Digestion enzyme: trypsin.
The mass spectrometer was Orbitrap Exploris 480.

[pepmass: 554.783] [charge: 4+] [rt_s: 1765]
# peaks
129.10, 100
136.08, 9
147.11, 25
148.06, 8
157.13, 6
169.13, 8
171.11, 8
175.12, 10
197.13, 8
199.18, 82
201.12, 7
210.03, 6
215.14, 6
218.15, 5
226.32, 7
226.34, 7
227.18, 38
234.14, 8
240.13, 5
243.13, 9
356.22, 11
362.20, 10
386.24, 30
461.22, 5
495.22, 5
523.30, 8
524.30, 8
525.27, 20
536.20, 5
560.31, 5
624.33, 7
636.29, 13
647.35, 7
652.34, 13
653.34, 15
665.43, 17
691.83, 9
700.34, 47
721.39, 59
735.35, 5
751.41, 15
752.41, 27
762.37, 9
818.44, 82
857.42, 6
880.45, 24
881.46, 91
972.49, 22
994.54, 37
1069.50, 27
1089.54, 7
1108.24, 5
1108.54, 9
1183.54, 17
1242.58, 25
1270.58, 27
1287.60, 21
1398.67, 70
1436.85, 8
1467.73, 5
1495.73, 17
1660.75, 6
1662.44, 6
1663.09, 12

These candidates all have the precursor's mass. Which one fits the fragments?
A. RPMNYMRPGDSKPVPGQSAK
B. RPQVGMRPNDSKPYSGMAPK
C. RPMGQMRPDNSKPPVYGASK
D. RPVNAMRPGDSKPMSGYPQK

The answer is C.

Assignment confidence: firm, 99%
Fragment assignments: y1-H2O at 129.10 | y8 at 818.44 | b12 at 1398.67 | y7 at 721.39 | b9 at 1069.50 | b11 at 1270.58 | y1 at 147.11 | a11 at 1242.58 | y5 at 525.27 | b10 at 1183.54 | b13 at 1495.73 | y4 at 362.20 | immonium Y at 136.08 | y2 at 234.14 | y6 at 624.33 | b7 at 857.42 | a13 at 1467.73
Looks chimeric with: LLEVEHPAAK, charge 2, m/z 553.81; its peaks: y2 at 218.15 | b2 at 227.18 | b3 at 356.22 | y4 at 386.24 | y5 at 523.30 | y6 at 652.34 | y7 at 751.41 | y8 at 880.45